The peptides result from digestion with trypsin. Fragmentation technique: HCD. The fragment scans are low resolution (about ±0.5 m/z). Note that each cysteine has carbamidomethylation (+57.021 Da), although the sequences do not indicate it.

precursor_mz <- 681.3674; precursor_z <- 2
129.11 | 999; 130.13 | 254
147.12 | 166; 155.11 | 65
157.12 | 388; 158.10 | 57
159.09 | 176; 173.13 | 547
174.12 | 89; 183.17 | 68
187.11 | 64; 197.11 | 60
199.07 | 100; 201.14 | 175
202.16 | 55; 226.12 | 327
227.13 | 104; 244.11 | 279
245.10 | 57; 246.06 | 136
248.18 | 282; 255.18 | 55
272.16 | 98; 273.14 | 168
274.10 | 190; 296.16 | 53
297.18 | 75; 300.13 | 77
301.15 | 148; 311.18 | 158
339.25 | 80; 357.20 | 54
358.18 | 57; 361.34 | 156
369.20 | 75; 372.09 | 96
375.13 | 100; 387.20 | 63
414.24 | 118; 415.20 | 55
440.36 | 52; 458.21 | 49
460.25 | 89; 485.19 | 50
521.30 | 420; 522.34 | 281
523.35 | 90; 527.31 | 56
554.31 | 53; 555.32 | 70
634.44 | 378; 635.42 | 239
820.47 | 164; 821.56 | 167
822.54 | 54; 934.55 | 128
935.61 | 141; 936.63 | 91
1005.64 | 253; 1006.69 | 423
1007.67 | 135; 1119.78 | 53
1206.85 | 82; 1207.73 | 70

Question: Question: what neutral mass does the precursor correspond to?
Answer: Multiplying (m/z − 1.00728) by 2 gives a neutral mass of 1360.720 Da.

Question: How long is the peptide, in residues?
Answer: 12 residues in total.

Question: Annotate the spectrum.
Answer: y1 = 147.12; y2 = 248.18; y3 = 361.34; y4 = 521.30; y5 = 634.44; y6 = 820.47; y7 = 934.55; y8 = 1005.64; b2 = 157.12; b3 = 244.11; b4 = 357.20; b3-H2O = 226.12; b4-H2O = 339.25; a2 = 129.11; immonium W = 159.09

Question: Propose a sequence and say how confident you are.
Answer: GVSLANWLCLTK [high, 99%]

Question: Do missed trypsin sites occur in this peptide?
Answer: No.

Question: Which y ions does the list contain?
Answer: y1, y2, y3, y4, y5, y6, y7 and y8.

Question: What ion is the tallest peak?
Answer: m/z 129.11 is a2: the first 2 residues (GV), charge 1+, minus CO.